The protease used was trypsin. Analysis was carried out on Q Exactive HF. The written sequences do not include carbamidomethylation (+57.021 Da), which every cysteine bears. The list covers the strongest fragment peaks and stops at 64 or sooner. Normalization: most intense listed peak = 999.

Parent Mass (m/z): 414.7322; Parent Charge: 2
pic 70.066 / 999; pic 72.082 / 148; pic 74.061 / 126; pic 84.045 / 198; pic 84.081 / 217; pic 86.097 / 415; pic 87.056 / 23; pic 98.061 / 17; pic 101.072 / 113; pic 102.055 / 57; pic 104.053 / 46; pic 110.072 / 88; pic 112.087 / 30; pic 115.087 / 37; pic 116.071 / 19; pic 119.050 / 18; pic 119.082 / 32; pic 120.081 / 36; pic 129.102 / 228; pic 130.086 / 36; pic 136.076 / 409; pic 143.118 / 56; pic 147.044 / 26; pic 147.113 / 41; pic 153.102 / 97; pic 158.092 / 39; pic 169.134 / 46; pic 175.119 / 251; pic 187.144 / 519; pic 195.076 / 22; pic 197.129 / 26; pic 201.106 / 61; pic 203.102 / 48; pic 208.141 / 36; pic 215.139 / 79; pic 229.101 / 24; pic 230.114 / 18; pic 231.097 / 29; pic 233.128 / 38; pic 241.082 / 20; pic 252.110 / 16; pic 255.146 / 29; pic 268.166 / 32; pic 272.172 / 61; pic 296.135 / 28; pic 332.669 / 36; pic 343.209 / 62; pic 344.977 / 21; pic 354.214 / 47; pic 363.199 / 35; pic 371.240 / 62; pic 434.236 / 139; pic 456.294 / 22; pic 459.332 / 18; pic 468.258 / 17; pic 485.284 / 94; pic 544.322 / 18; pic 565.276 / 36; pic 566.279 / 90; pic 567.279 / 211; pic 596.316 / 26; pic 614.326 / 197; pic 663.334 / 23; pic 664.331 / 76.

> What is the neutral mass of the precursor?
Neutral mass: 827.450 Da; formula: (m/z − 1.00728) × 2.

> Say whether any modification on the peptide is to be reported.
Modifications to report: none.

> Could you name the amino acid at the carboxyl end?
That is arginine (R).

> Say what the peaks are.
70.066 imm P, 72.082 imm V, 74.061 a1, 84.045 imm E-H2O, 86.097 imm L/I, 87.056 imm N, 102.055 imm E, 112.087 imm R-NH3, 158.092 y1-NH3, 175.119 y1, 187.144 a2, 197.129 b2-H2O, 215.139 b2, 354.214 y3-NH3, 371.240 y3, 468.258 y4-NH3, 485.284 y4, 596.316 y5-H2O, 614.326 y5

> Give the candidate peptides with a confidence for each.
TLENPVR
Assignment confidence: 95%

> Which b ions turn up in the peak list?
b2.

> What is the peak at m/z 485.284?
m/z 485.284 = y4; the last 4 residues (NPVR), charge 1+.